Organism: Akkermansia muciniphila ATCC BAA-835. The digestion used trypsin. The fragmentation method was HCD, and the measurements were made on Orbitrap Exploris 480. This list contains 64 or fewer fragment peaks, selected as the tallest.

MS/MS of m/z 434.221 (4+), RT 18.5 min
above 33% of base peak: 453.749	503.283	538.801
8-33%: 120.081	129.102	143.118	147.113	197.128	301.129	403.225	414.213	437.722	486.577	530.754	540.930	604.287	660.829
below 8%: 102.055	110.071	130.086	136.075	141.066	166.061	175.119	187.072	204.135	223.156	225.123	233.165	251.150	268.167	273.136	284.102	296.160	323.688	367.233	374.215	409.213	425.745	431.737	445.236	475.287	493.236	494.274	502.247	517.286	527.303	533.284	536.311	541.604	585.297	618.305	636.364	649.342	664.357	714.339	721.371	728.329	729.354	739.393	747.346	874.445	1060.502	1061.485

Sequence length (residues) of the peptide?
A total of 16 residues.

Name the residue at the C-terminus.
Lysine [K].

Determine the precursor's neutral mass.
The value is 1732.855 Da, the product of (m/z − 1.00728) and 4.

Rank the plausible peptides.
{"IYHIFGEGGGEREAAK": "99%"}

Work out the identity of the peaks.
* 147.113 = y(1) +K
* 409.213 = y(8)^2
* 874.445 = y(9) +G
* 437.722 = y(9)^2
* 502.247 = y(10)^2 +E
* 1060.502 = y(11) +G
* 530.754 = y(11)^2
* 604.287 = y(12)^2 +F
* 660.829 = y(13)^2 +I
* 729.354 = y(14)^2 +H
* 486.577 = y(14)^3
* 540.930 = y(15)^3 +Y
* 414.213 = b(3) +IYH
* 527.303 = b(4) +I
* 129.102 = y(1)-18
* 130.086 = y(1)-17
* 493.236 = y(10)-18^2
* 714.339 = b(13)-18^2
* 102.055 = imm E
* 110.071 = imm H
* 120.081 = imm F
* 136.075 = imm Y